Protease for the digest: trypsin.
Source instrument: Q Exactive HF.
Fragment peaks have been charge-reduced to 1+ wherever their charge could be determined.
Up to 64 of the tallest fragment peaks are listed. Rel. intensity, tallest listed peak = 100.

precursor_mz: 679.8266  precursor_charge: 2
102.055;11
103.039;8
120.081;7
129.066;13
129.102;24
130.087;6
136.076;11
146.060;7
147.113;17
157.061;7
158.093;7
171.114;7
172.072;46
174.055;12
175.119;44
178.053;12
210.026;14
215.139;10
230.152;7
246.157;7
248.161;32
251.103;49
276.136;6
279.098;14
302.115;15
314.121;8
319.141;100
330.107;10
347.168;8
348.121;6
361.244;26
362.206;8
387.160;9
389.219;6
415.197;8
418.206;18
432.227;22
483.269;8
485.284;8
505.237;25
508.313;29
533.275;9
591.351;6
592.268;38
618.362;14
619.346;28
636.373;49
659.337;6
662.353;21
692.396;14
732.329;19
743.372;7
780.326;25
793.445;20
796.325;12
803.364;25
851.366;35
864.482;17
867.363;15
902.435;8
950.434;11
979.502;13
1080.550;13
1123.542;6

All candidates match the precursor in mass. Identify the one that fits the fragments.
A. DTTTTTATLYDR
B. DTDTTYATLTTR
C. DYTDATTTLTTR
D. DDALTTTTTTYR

Selected: C, DYTDATTTLTTR.

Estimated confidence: confident, 99%
Peak annotations: {"136.076": "Y immonium", "158.093": "y1-NH3", "175.119": "y1", "251.103": "a2", "279.098": "b2", "591.351": "y5", "692.396": "y6", "793.445": "y7", "864.482": "y8", "979.502": "y9", "1080.550": "y10"}